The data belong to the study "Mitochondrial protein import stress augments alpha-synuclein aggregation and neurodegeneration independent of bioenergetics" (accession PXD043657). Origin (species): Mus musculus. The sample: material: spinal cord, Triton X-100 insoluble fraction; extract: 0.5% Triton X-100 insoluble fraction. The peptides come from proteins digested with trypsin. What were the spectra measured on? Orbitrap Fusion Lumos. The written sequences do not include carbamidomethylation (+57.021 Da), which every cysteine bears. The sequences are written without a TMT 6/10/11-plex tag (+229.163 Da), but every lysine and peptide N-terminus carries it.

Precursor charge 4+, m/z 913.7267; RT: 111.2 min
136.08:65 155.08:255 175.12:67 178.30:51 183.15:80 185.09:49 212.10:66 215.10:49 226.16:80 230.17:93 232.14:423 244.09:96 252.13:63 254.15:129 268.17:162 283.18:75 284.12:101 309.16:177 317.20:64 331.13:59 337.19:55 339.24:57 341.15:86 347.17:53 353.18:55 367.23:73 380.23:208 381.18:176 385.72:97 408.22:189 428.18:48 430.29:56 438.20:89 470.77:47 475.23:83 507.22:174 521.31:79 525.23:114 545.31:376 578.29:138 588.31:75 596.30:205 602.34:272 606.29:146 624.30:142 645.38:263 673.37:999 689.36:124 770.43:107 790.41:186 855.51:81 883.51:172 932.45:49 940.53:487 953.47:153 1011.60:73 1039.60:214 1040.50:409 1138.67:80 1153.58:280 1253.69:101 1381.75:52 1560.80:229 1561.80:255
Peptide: SLDGAPIGVVDQSPPGEGSVPGPGVISYTTIQDGR
Reliability: secure
Runners-up: none close
Precursor error: +4.0 ppm; Explained intensity: 83%; Source protein: Band 4.1-like protein 2 (Epb41l2, O70318); Location: 543-577; Organism: Mus musculus; Measured neutral mass: 3650.878 Da
Peaks accounted for:
ion	m/z
imm Y	136.08
int. PG	155.08
y1	175.12
int. SP	185.09
int. GPG	212.10
int. VD	215.10
intact tag	230.17
y2	232.14
int. DQ	244.09
int. PPG	252.13
int. VPG	254.15
int. PIG	268.17
int. PGE	284.12
int. PGPG	309.16
b1	317.20
int. DQS	331.13
int. DGAP	341.15
y3	347.17
int. PIGV	367.23
int. PPGE	381.18
int. PGPGV	408.22
int. DQSP	428.18
b2	430.29
int. PPGEG	438.20
y4	475.23
int. PGPGVI	521.31
int. PPGEGS	525.23
b3	545.31
y5	588.31
b4	602.34
a5	645.38
b5	673.37
y6	689.36
b6	770.43
y7	790.41
a7	855.51
b7	883.51
b8	940.53
y8	953.47
a9	1011.60
b9	1039.60
y9	1040.50
b10	1138.67
y10	1153.58
b11	1253.69
b12	1381.75
y15	1560.80
y15 M+1	1561.80